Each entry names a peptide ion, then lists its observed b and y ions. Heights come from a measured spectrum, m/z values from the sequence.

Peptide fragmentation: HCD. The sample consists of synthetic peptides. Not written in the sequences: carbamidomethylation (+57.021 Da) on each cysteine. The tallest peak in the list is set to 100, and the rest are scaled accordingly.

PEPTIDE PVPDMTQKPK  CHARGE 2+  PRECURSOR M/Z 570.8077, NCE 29
147.1128 : 2% (y1),
197.1284 : 28% (b2),
244.1656 : 5% (y2),
372.2605 : 2% (y3),
424.2207 : 1% (y7++),
472.7471 : 100% (y8++),
500.3191 : 1% (y4),
522.2813 : 5% (y9++),
601.3668 : 3% (y5),
732.4073 : 8% (y6),
847.4342 : 7% (y7),
897.4499 : 1% (b8),
944.4870 : 79% (y8),
1043.5554 : 1% (y9)

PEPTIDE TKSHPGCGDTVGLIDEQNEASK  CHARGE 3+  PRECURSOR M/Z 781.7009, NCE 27
147.1128 : 5% (y1),
217.6159 : 2% (y4++),
234.1448 : 8% (y2),
305.1819 : 6% (y3),
434.2245 : 4% (y4),
454.2408 : 13% (b4),
470.7007 : 7% (b9++),
517.2435 : 12% (y9++),
521.2245 : 10% (b10++),
548.2675 : 14% (y5),
570.7587 : 32% (b11++),
573.7855 : 2% (y10++),
599.2695 : 33% (b12++),
602.2962 : 4% (y11++),
651.8304 : 4% (y12++),
655.8115 : 88% (b13++),
676.3260 : 16% (y6),
712.3536 : 50% (b14++),
769.8670 : 16% (b15++),
805.3687 : 25% (y7),
825.3672 : 3% (b8),
834.3883 : 8% (b16++),
898.4176 : 4% (b17++),
920.3956 : 100% (y8),
940.3942 : 8% (b9),
945.4309 : 18% (y18++),
955.4391 : 4% (b18++),
1019.9604 : 5% (b19++),
1033.4796 : 63% (y9),
1041.4418 : 7% (b10),
1055.4789 : 4% (b20++),
1057.4764 : 3% (y20++),
1140.5103 : 10% (b11),
1146.5637 : 10% (y10),
1197.5317 : 13% (b12),
1203.5852 : 46% (y11),
1302.6536 : 3% (y12),
1310.6157 : 13% (b13)

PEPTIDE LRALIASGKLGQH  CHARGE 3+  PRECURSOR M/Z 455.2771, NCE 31
156.0768 : 100% (y1),
284.1353 : 2% (y2),
284.2025 : 1% (b5++),
291.6715 : 4% (y5++),
319.7210 : 1% (b6++),
320.1823 : 6% (y6++),
341.1568 : 13% (y3),
341.2296 : 2% (b3),
363.6983 : 11% (y7++),
399.2169 : 6% (y8++),
454.2408 : 22% (y4),
454.3136 : 28% (b4),
512.3373 : 6% (b10++),
540.8480 : 2% (b11++),
547.8195 : 2% (y11++),
567.3977 : 26% (b5),
604.8773 : 4% (b12++),
638.4348 : 17% (b6),
639.3573 : 5% (y6),
725.4669 : 8% (b7),
726.3893 : 13% (y7),
782.4883 : 10% (b8),
797.4265 : 6% (y8),
910.5833 : 1% (b9)

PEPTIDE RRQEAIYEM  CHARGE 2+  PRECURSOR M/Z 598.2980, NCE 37
150.0583 : 38% (y1),
279.1009 : 12% (y2),
285.6590 : 100% (b4++),
313.2095 : 6% (b2),
321.1775 : 75% (b5++),
377.7196 : 67% (b6++),
441.2681 : 7% (b3),
442.1642 : 6% (y3),
459.2512 : 53% (b7++),
523.7725 : 89% (b8++),
641.3478 : 20% (b5),
754.4318 : 28% (b6),
917.4952 : 12% (b7),
1039.4877 : 6% (y8),
1046.5377 : 5% (b8)

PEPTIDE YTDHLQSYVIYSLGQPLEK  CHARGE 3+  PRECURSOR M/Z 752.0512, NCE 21
147.1128 : 13% (y1),
276.1554 : 5% (y2),
486.2922 : 35% (y4),
504.7247 : 7% (b8++),
517.7795 : 14% (y9++),
554.2589 : 30% (b9++),
574.3215 : 9% (y10++),
610.8010 : 44% (b10++),
614.3508 : 10% (y5),
671.3723 : 100% (y6),
692.3326 : 19% (b11++),
735.8486 : 18% (b12++),
758.3468 : 4% (b6),
784.4564 : 22% (y7),
792.3907 : 4% (b13++),
845.3788 : 3% (b7),
871.4883 : 49% (y8),
884.9307 : 6% (b15++),
1034.5516 : 36% (y9),
1107.5105 : 41% (b9),
1220.5946 : 22% (b10),
1246.7042 : 3% (y11),
1383.6580 : 4% (b11)

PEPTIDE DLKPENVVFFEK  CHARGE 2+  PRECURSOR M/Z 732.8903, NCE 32
147.1128 : 12% (y1),
229.1183 : 4% (b2),
276.1554 : 8% (y2),
357.2133 : 2% (b3),
398.7136 : 1% (b7++),
423.2238 : 12% (y3),
448.2478 : 1% (b8++),
454.2660 : 2% (b4),
554.7873 : 12% (y9++),
570.2922 : 27% (y4),
583.3086 : 1% (b5),
618.8348 : 27% (y10++),
669.3607 : 13% (y5),
675.3768 : 3% (y11++),
697.3515 : 1% (b6),
768.4291 : 4% (y6),
796.4199 : 4% (b7),
882.4720 : 8% (y7),
895.4883 : 4% (b8),
1011.5146 : 5% (y8),
1042.5568 : 2% (b9),
1108.5674 : 100% (y9),
1189.6252 : 1% (b10),
1236.6624 : 2% (y10),
1318.6677 : 1% (b11)

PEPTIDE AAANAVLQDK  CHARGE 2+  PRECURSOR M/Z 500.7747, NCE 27
143.0815 : 100% (b2),
147.1128 : 6% (y1),
214.1186 : 32% (b3),
262.1397 : 22% (y2),
301.6790 : 1% (y5++),
328.1616 : 19% (b4),
337.1976 : 1% (y6++),
390.1983 : 22% (y3),
394.2191 : 8% (y7++),
399.1987 : 16% (b5),
429.7376 : 11% (y8++),
465.2562 : 4% (y9++),
498.2671 : 5% (b6),
503.2824 : 64% (y4),
602.3508 : 47% (y5),
611.3511 : 1% (b7),
673.3879 : 36% (y6),
739.4097 : 1% (b8),
787.4308 : 37% (y7),
854.4366 : 1% (b9),
858.4680 : 42% (y8),
929.5051 : 4% (y9)

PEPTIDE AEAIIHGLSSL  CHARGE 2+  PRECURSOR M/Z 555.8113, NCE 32
110.0706 : 10% (H immonium),
132.1019 : 66% (y1),
201.0870 : 90% (b2),
219.1339 : 100% (y2),
272.1241 : 42% (b3),
306.1660 : 8% (y3),
385.2082 : 10% (b4),
476.2715 : 4% (y5),
490.2640 : 3% (b10++),
613.3304 : 35% (y6),
635.3511 : 10% (b6),
692.3726 : 23% (b7),
726.4145 : 33% (y7),
805.4567 : 21% (b8),
839.4985 : 18% (y8),
892.4887 : 25% (b9),
910.5356 : 76% (y9),
979.5208 : 10% (b10)

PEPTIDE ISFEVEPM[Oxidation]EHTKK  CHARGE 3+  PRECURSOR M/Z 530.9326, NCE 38
147.1128 : 52% (y1),
201.1234 : 100% (b2),
275.2078 : 11% (y2),
376.2554 : 14% (y3),
443.7262 : 72% (y7++),
477.2344 : 5% (b4),
513.3143 : 23% (y4),
557.7817 : 12% (y9++),
622.3030 : 8% (y10++),
642.3569 : 8% (y5),
739.3532 : 10% (y12++),
789.3923 : 7% (y6),
886.4451 : 84% (y7),
1015.4877 : 19% (y8)

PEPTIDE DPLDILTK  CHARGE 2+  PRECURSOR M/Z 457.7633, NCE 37
147.1128 : 45% (y1),
213.0870 : 38% (b2),
248.1605 : 100% (y2),
326.1711 : 38% (b3),
361.2445 : 51% (y3),
400.2498 : 23% (y7++),
441.1980 : 23% (b4),
474.3286 : 31% (y4),
554.2820 : 6% (b5),
589.3555 : 65% (y5),
702.4396 : 48% (y6)

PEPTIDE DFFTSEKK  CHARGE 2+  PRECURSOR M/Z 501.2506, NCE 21
147.1128 : 14% (y1),
263.1026 : 82% (b2),
275.2078 : 40% (y2),
296.6687 : 1% (y5++),
370.2029 : 41% (y6++),
404.2504 : 3% (y3),
410.1711 : 16% (b3),
443.7371 : 73% (y7++),
491.2824 : 22% (y4),
511.2187 : 10% (b4),
592.3301 : 62% (y5),
598.2507 : 1% (b5),
727.2933 : 7% (b6),
739.3985 : 100% (y6),
855.3883 : 1% (b7),
886.4669 : 1% (y7)